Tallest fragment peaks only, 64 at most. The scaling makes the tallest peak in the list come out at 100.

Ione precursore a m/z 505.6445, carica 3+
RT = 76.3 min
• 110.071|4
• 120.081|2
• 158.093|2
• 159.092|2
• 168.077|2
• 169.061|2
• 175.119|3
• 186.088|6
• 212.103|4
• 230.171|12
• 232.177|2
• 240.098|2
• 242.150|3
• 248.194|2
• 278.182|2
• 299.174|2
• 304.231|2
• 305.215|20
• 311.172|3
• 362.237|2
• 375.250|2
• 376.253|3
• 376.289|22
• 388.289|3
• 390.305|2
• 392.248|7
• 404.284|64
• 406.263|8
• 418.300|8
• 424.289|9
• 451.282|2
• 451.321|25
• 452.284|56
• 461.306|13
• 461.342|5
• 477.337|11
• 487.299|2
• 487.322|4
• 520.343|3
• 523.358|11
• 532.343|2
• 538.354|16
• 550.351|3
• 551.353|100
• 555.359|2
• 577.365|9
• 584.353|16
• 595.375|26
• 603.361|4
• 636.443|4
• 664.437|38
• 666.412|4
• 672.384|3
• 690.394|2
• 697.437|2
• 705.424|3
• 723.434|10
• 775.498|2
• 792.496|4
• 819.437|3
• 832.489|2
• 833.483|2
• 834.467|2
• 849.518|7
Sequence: (tmtpro)-FVIQGAGSK(tmtpro), probability 0.99
Chemical formula: C57[13C]14H117N13[15N]4O18
Calculated mass: 1513.9114 Da
Share of listed intensity explained: 61%
Bonds covered: 8 of 8
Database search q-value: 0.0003
Protein: Stalled ribosome sensor GCN1 (Gcn1, E9PVA8)
Residues: 2410-2418
Observed mass: 1513.912 Da
Stretches of unproven order: none
Ions assigned:
• 110.071|4 [?]
• 120.081|2 [imm. F]
• 158.093|2 [internal QG-CO]
• 159.092|2 [?]
• 168.077|2 [?]
• 169.061|2 [?]
• 175.119|3 [?]
• 186.088|6 [internal QG]
• 212.103|4 [?]
• 230.171|12 [?]
• 232.177|2 [?]
• 240.098|2 [?]
• 242.150|3 [internal IQ]
• 248.194|2 [?]
• 278.182|2 [?]
• 299.174|2 [internal IQG]
• 304.231|2 [?]
• 305.215|20 [cleaved tag]
• 311.172|3 [?]
• 362.237|2 [?]
• 375.250|2 [?]
• 376.253|3 [?]
• 376.289|22 [?]
• 388.289|3 [?]
• 390.305|2 [?]
• 392.248|7 [?]
• 404.284|64 [?]
• 406.263|8 [?]
• 418.300|8 [?]
• 424.289|9 [a1]
• 451.282|2 [?]
• 451.321|25 [y1]
• 452.284|56 [b1]
• 461.306|13 [?]
• 461.342|5 [?]
• 477.337|11 [?]
• 487.299|2 [?]
• 487.322|4 [?]
• 520.343|3 [y2-H2O]
• 523.358|11 [a2]
• 532.343|2 [?]
• 538.354|16 [y2]
• 550.351|3 [?]
• 551.353|100 [b2]
• 555.359|2 [?]
• 577.365|9 [y3-H2O]
• 584.353|16 [?]
• 595.375|26 [y3]
• 603.361|4 [?]
• 636.443|4 [a3]
• 664.437|38 [b3]
• 666.412|4 [y4]
• 672.384|3 [?]
• 690.394|2 [?]
• 697.437|2 [?]
• 705.424|3 [y5-H2O]
• 723.434|10 [y5]
• 775.498|2 [?]
• 792.496|4 [b4]
• 819.437|3 [?]
• 832.489|2 [b5-NH3]
• 833.483|2 [y6-H2O]
• 834.467|2 [y6-NH3]
• 849.518|7 [b5]

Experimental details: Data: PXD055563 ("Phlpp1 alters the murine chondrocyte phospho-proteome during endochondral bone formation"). The sample material stems from Mus musculus. Sample conditions: material: chondrocytes; extract: total protein (unenriched); fraction: 08. Peptides were produced with trypsin as the protease. These spectra were measured on Orbitrap Fusion Lumos.